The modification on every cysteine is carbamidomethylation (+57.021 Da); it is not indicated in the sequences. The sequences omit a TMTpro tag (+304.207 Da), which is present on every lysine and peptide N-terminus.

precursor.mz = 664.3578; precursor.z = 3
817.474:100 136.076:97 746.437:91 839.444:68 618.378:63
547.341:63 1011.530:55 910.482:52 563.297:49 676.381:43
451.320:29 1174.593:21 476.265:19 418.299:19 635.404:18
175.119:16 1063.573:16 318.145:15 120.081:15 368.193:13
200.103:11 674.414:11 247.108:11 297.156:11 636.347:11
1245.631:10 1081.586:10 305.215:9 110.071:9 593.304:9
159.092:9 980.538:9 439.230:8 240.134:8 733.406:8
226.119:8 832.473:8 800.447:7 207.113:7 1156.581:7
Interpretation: LEAQAYTAYLSGMLR, confident
PTMs: only the fixed ones
Chemical formula: C83[13C]7H144N20[15N]2O26S
Precursor error: -0.1 ppm
Intensity explained: 80%
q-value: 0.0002
Taxon: Rattus norvegicus
Stretches of unproven order: G12-L14
Fragment matches:
y1+ +R	175.119
y4+ +GML	476.265
y5+ +S	563.297
y6+ +L	676.381
y7+ +Y	839.444
y8+ +A	910.482
y9+ +T	1011.530
y10+ +Y	1174.593
y11+ +A	1245.631
b1+ +L	418.299
b2+ +E	547.341
b3+ +A	618.378
b4+ +Q	746.437
b5+ +A	817.474
b6+ +Y	980.538
b7+ +T	1081.586
y10-H2O+	1156.581
b5-NH3+	800.447
b7-H2O+	1063.573
internal AQ	200.103
Y immonium	136.076
cleaved tag	305.215

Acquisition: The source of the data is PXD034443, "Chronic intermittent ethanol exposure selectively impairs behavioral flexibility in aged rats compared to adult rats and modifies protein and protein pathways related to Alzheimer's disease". Biological source: Rattus norvegicus. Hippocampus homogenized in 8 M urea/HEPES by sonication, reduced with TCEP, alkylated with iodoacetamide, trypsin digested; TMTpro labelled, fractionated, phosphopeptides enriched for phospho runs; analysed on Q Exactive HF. Recorded for this sample: material: hippocampus; time: young adult (8 weeks old at start); tmt mix: ethanol gavage and water gavage rats; fraction: 12. Digestion protease: trypsin. The instrument was Q Exactive HF.